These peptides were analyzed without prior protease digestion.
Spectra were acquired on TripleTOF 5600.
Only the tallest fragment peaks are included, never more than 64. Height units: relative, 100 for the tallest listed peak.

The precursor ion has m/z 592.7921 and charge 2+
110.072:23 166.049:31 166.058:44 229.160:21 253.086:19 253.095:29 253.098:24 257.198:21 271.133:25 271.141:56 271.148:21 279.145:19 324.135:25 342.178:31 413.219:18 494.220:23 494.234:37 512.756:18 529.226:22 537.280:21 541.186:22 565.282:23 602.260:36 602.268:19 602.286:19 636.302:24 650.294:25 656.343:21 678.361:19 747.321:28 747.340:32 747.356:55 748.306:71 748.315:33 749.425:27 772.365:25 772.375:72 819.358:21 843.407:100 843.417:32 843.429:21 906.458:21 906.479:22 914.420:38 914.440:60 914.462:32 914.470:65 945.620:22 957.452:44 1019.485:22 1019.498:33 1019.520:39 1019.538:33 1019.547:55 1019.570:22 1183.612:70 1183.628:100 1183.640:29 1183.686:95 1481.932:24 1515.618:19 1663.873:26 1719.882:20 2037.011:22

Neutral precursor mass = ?
That works out to 1183.570 Da: (m/z − 1.00728) × 2.

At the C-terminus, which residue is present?
That is methionine (M).

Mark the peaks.
y1 +M[Oxidation] at 166.049, y2 +I at 279.145, y5 +HDA at 602.260, y7 +GI at 772.365, y8 +A at 843.407, y9 +A at 914.440, b3 +AAQ at 271.141, b4 +A at 342.178, b5 +A at 413.219, b10 at 906.458, b11 +I at 1019.520, y10-H2O^2 at 512.756, internal HDA at 324.135, imm(H) at 110.072

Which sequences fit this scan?
AAQAAGIHDAIM[Oxidation]
How sure: 0.99
Alternatives: none

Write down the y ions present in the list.
y1, y2, y5, y7, y8 and y9.

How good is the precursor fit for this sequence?
Against the calculated m/z of 592.7901, the error is +3.4 ppm.

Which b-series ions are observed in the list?
b3, b4, b5, b10 and b11.

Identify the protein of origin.
ATP-binding cassette sub-family B member 6 (ABCB6, Q9NP58), residues 699 to 710.